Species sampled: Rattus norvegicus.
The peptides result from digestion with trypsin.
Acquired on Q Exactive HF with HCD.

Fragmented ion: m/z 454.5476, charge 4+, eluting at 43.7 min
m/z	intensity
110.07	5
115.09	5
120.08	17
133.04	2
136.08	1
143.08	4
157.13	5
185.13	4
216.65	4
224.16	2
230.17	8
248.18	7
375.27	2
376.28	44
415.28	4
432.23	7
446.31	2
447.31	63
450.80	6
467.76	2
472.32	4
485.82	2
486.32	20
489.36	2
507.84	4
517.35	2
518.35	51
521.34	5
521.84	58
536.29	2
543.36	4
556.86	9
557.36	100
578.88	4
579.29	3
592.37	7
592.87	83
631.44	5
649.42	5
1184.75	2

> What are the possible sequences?
(tmt)-K(tmt)LEAAAAALAAK(tmt) (99%)

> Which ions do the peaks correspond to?
376.28 is y1, 447.31 is y2, 224.16 is y2++, 518.35 is y3, 631.44 is y4, 415.28 is b3++, 450.80 is b4++, 486.32 is b5++, 521.84 is b6++, 557.36 is b7++, 1184.75 is b8, 592.87 is b8++, 649.42 is b9++, 115.09 is int. AA-CO, 143.08 is int. AA, 157.13 is int. AL-CO, 185.13 is int. AL, 230.17 is intact tag

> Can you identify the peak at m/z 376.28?
The peak at m/z 376.28 is y1: the last residue (K), charge 1+.

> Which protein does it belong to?
Large ribosomal subunit protein uL4 (Rpl4, P50878), residues 353 to 364; it is shared, with other genes numbering 1.